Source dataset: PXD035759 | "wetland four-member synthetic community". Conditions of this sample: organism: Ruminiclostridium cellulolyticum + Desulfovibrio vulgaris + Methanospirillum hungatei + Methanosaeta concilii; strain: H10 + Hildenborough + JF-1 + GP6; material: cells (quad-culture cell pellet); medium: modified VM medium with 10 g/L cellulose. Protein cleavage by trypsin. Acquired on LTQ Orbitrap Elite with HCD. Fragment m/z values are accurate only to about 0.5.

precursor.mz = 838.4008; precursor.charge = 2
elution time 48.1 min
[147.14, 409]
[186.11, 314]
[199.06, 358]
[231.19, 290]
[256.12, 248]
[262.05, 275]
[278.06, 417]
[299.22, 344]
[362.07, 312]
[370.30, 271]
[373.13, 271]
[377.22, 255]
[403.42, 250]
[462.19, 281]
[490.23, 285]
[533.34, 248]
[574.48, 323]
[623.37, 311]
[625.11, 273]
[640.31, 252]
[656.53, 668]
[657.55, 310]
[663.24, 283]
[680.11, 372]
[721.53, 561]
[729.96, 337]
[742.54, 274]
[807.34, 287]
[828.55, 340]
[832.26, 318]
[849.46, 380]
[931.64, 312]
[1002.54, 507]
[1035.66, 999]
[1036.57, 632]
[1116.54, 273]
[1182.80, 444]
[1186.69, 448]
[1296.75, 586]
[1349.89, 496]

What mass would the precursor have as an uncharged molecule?
Result 1674.787 Da; calc: (m/z − 1.00728) × 2.

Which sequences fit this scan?
ESYNFGEQFVNTLK
ID confidence: confident, 99%

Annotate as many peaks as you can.
147.14 (y1), 490.23 (y8(2+)), 574.48 (y5), 623.37 (b5-H2O), 721.53 (y6), 849.46 (y7), 1035.66 (y9), 1036.57 (y9 13C), 1182.80 (y10), 1296.75 (y11)

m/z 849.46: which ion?
The ion observed at m/z 849.46 is y7. It represents the last 7 residues (QFVNTLK), charge 1+.

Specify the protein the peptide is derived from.
S-methyl-5-thioribose kinase (Ccel_1288, B8I0R9, Ruminiclostridium cellulolyticum), residues 388 to 401.

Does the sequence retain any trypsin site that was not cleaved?
None were missed.